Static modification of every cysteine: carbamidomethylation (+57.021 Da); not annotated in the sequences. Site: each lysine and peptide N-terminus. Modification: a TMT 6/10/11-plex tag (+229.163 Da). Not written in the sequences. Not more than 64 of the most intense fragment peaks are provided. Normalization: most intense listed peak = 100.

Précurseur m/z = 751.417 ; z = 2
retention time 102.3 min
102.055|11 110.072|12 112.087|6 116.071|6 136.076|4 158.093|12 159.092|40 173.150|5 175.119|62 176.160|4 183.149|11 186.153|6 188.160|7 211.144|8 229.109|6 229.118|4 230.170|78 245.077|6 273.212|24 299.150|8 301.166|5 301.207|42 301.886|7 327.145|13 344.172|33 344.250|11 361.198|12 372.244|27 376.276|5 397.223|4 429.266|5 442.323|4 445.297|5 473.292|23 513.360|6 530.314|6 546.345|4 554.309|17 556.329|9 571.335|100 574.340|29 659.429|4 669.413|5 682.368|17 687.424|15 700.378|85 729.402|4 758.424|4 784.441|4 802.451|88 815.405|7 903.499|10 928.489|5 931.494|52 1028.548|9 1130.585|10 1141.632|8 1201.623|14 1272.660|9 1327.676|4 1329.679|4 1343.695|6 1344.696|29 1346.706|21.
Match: AATTLDEPIWR
Match probability: 99%
Runners-up: none
Calculated mass: 1500.8139 Da
Explained intensity: 83%
Bonds covered: 10 of 10
Protein: Synaptopodin 2-like protein (Synpo2l, Q8BWB1)
Residues: 910-920
Species: Mus musculus
Observed mass: 1500.819 Da
Residues whose order the peaks leave open: none
Peak identities:
102.055|11(immonium E) 110.072|12(unassigned) 112.087|6(immonium R-NH3) 116.071|6(unassigned) 136.076|4(unassigned) 158.093|12(y1-NH3) 159.092|40(immonium W) 173.150|5(unassigned) 175.119|62(y1) 176.160|4(unassigned) 183.149|11(int PI-CO) 186.153|6(unassigned) 188.160|7(unassigned) 211.144|8(int PI) 229.109|6(unassigned) 229.118|4(int LD) 230.170|78(tag ion) 245.077|6(int DE) 273.212|24(a1) 299.150|8(unassigned) 301.166|5(unassigned) 301.207|42(b1) 301.886|7(unassigned) 327.145|13(unassigned) 344.172|33(y2-NH3) 344.250|11(a2) 361.198|12(y2) 372.244|27(b2) 376.276|5(unassigned) 397.223|4(int PIW) 429.266|5(unassigned) 442.323|4(unassigned) 445.297|5(a3) 473.292|23(b3) 513.360|6(unassigned) 530.314|6(unassigned) 546.345|4(a4) 554.309|17(y4-NH3) 556.329|9(b4-H2O) 571.335|100(y4) 574.340|29(b4) 659.429|4(a5) 669.413|5(b5-H2O) 682.368|17(y5-H2O) 687.424|15(b5) 700.378|85(y5) 729.402|4(unassigned) 758.424|4(unassigned) 784.441|4(b6-H2O) 802.451|88(b6) 815.405|7(y6) 903.499|10(a7) 928.489|5(y7) 931.494|52(b7) 1028.548|9(b8) 1130.585|10(y9) 1141.632|8(b9) 1201.623|14(y10) 1272.660|9(unassigned) 1327.676|4(unassigned) 1329.679|4(unassigned) 1343.695|6(unassigned) 1344.696|29(unassigned) 1346.706|21(unassigned).

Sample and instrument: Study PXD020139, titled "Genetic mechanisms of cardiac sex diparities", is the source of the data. The sample material stems from Mus musculus. Sample details: material: heart; mixed conditions: sexes and strains or genotypes in one TMT set; fraction: 3. The peptides come from proteins digested with trypsin. Peptides were fragmented with HCD and the spectra were recorded on Q Exactive HF.